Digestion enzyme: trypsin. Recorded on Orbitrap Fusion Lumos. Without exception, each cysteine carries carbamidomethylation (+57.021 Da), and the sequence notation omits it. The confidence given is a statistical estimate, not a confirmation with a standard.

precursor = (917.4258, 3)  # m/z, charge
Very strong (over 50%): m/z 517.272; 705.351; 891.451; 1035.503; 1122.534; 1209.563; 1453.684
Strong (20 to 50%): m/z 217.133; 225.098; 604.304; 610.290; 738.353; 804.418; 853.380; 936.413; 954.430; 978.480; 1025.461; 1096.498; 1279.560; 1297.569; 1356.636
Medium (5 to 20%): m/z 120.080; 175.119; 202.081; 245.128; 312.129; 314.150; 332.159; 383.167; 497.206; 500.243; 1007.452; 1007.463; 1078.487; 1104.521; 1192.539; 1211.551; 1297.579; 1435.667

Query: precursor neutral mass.
Neutral mass = 3 × (m/z − 1.00728) = 2749.256 Da.

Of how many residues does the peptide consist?
29 residues long.

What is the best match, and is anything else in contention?
SHSAGGLQDTAANSPFSSGSSVTSPSGTR
Probability: 99%

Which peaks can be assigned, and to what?
175.119 is y1 | 517.272 is y5 | 604.304 is y6 | 705.351 is y7 | 804.418 is y8 | 891.451 is y9 | 978.480 is y10 | 1035.503 is y11 | 1122.534 is y12 | 1209.563 is y13 | 1356.636 is y14 | 1453.684 is y15 | 225.098 is b2 | 312.129 is b3 | 383.167 is b4 | 497.206 is b6 | 610.290 is b7 | 738.353 is b8 | 853.380 is b9 | 954.430 is b10 | 1025.461 is b11 | 1096.498 is b12 | 1297.579 is b14 | 500.243 is y5-17 | 1104.521 is y12-18 | 1435.667 is y15-18 | 1211.551 is y26-17^2 | 936.413 is b10-18 | 1007.452 is b11-18 | 1078.487 is b12-18 | 1192.539 is b13-18 | 1279.560 is b14-18 | 202.081 is NS internal | 217.133 is PF-28 internal | 245.128 is PF internal | 314.150 is SPF-18 internal | 332.159 is SPF internal | 120.080 is imm(F)

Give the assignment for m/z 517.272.
m/z 517.272 is identified as y5, representing the last 5 residues (PSGTR), charge 1+.

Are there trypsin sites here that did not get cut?
The peptide contains none.

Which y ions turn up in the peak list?
y1, y5, y6, y7, y8, y9, y10, y11, y12, y13, y14 and y15.